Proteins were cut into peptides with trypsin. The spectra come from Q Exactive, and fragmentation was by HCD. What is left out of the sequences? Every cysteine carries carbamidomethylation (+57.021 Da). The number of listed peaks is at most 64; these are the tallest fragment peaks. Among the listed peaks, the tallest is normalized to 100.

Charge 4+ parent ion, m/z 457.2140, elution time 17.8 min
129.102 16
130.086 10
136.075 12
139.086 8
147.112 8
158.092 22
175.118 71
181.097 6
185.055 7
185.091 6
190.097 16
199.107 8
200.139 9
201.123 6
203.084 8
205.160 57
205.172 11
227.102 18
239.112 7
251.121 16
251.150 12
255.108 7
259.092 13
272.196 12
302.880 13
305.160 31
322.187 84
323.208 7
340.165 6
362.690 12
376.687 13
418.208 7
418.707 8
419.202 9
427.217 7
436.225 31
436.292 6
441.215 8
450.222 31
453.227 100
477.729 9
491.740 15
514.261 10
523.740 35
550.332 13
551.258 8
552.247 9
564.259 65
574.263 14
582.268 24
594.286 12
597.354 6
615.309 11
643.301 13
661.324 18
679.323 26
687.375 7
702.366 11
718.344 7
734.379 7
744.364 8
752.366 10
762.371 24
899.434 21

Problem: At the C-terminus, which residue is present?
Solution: Arginine [R].

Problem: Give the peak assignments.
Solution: 158.092 -> y1-NH3 | 175.118 -> y1 | 181.097 -> internal TP-H2O | 199.107 -> internal TP | 227.102 -> internal PE | 239.112 -> internal TH | 305.160 -> y2-NH3 | 322.187 -> y2 | 340.165 -> y5++ | 419.202 -> b3 | 441.215 -> b7-H2O++ | 450.222 -> b7++ | 453.227 -> y3 | 514.261 -> internal DRLE | 523.740 -> b8++ | 564.259 -> y4-H2O | 574.263 -> b9++ | 582.268 -> y4 | 661.324 -> b5 | 679.323 -> y5 | 734.379 -> a6 | 744.364 -> b6-H2O | 762.371 -> b6 | 899.434 -> b7

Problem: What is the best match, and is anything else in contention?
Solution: FDRLETHM[Oxidation]TPEMFR [secure]

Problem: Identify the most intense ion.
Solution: m/z 453.227 corresponds to y3, i.e. the last 3 residues (MFR), charge 1+.